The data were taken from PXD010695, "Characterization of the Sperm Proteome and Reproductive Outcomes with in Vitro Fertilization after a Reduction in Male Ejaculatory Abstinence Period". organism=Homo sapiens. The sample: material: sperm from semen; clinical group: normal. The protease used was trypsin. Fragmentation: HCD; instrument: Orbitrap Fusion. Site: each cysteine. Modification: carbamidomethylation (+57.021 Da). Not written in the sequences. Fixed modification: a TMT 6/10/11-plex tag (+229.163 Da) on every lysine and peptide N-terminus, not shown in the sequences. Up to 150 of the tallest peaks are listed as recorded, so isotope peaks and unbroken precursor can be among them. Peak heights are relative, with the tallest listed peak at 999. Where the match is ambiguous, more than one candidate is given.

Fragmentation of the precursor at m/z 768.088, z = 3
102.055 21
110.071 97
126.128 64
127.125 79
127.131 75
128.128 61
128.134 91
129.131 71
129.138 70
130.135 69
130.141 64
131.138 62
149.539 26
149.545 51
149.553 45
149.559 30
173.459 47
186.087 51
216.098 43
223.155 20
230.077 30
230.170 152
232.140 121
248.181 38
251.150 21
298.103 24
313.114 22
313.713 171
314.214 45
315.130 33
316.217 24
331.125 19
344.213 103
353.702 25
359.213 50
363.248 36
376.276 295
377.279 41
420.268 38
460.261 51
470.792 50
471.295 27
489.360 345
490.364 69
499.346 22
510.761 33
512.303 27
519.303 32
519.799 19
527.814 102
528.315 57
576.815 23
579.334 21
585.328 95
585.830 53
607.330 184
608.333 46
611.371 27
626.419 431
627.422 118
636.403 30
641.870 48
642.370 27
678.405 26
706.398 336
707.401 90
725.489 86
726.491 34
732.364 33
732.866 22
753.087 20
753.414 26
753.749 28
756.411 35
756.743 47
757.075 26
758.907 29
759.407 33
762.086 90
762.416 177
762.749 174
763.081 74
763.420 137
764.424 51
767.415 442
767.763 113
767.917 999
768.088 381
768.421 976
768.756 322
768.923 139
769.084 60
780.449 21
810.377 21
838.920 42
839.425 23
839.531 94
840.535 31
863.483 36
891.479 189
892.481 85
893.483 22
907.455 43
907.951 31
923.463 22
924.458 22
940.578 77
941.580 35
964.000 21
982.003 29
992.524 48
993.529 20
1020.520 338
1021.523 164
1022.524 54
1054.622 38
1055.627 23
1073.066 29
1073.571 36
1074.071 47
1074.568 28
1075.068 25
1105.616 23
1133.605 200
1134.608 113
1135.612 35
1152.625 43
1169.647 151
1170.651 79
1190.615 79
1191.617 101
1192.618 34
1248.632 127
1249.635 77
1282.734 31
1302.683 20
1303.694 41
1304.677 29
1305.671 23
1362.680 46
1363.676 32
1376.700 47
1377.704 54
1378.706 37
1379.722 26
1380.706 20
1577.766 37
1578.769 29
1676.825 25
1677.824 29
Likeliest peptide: ETFVGQELN[Deamidated]NTNVHLK - 99%
Modifications: deamidation on N9; Calculated monoisotopic mass: 2301.2371 Da; Matched intensity: 72%; Backbone bonds with an ion: 14 of 15; Protein: Actin-like protein 7A (ACTL7A, Q9Y615); Stretches of unproven order: G5-Q6
Explained peaks: parent+++ M+1 (768.421), y3+ (626.419), parent+++ (768.088), y2+ (489.360), b7+ (1020.520), b4+ (706.398), parent+++ M+2 (768.756), y1+ (376.276), b8+ (1133.605), b6+ (891.479), b3+ (607.330), parent-NH3+++ (762.416), parent-NH3+++ M+1 (762.749), y3++ (313.713), b7+ M+1 (1021.523), tag ion (230.170), y8+ (1169.647), parent-NH3+++ M+3 (763.420), b9+ (1248.632), y3+ M+1 (627.422), b8+ M+1 (1134.608), y7++ (527.814), Imm-H (110.071), y8++ (585.328), y5+ (839.531), reporter (128.134), b4+ M+1 (707.401), parent-H2O+++ (762.086), y4+ (725.489), b6+ M+1 (892.481), reporter (127.125), y8+ M+1 (1170.651), y6+ (940.578), b9+ M+1 (1249.635), reporter (127.131), parent-NH3+++ M+2 (763.081), reporter (129.131), reporter (129.138), reporter (130.135), y2+ M+1 (490.364), reporter (126.128), reporter (130.141), reporter (131.138), reporter (128.128), parent+++ M+3 (769.084), y7++ M+1 (528.315), b7+ M+2 (1022.524), y8++ M+1 (585.830), internal GQ (186.087), b2+ (460.261), y6++ (470.792), b1+ (359.213), y9++ (641.870), a7+ (992.524), b10+ (1362.680), b3+ M+1 (608.333), y3++ M+1 (314.214), internal NT (216.098), b14++ (907.455), y8-NH3+ (1152.625), y1+ M+1 (377.279), y7+ (1054.622), y5++ (420.268), b12+ (1577.766), y4++ (363.248), a6+ (863.483), y6+ M+1 (941.580), b8+ M+2 (1135.612), y4+ M+1 (726.491), internal GQE (315.130), y7-NH3++ (519.303), b10+ M+1 (1363.676), y5+ M+1 (840.535), y9+ (1282.734), b14++ M+1 (907.951), internal N[Deamidated]N (230.077), b12+ M+1 (1578.769), b13+ M+1 (1677.824), y9++ M+1 (642.370), y6++ M+1 (471.295), a4+ (678.405), b13+ (1676.825), a8+ (1105.616), y8-NH3++ (576.815), y7+ M+1 (1055.627), internal N[Deamidated]NT-H2O (313.114), b6+ M+2 (893.483), internal HL (251.150), Imm-E (102.055), a3+ (579.334), b15++ (964.000), a7+ M+1 (993.529), internal HL-CO (223.155), internal N[Deamidated]NT (331.125)